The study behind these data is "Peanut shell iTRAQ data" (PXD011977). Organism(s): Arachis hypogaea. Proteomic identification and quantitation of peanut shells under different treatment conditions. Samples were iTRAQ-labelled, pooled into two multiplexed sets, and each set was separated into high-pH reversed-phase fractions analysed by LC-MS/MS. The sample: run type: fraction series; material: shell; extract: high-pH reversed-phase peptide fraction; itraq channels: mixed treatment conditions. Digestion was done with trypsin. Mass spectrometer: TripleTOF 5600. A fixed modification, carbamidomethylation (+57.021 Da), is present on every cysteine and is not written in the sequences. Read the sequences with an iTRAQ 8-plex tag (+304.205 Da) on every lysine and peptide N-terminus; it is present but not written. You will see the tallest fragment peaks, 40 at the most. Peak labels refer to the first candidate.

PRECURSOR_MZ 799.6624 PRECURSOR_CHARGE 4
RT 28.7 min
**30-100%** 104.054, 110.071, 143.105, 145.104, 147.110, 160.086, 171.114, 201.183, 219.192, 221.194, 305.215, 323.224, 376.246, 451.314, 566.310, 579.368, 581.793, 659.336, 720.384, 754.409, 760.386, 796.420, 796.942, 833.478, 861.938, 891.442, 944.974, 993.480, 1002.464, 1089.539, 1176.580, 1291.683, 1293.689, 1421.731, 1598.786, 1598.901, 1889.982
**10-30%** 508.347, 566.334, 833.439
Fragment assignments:
y6: 659.34
y7 +T: 760.39
y8 +M: 891.44
y10 +PT: 1089.54
y11 +S: 1176.58
b1 +A: 376.25
b5: 720.38
b6 +L: 833.48
b11: 1421.73
b13(2+) +IG: 796.42
b14(2+) +M: 861.94
b16-18(2+): 944.97
internal IG: 171.11
Imm-M: 104.05
Imm-H: 110.07
tag ion: 305.22
Suggested sequence: ASAADLPPHQEIGMPSLSPTMTEGNIAR
Reliability: highly likely, 90%
Chemical formula: C129[13C]7H223N38[15N]O45S2 | Calculated mass: 3194.6007 Da | Mass error: +6.2 ppm | Explained intensity: 45% | Backbone bonds with an ion: 11 of 27 | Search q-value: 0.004 | Measured neutral mass: 3194.620 Da | Termini: one end was not made by the enzyme | Stretches of unproven order: S2-D5, P7-E11, I12-G13, P15-L17, P19-T20, E23-R28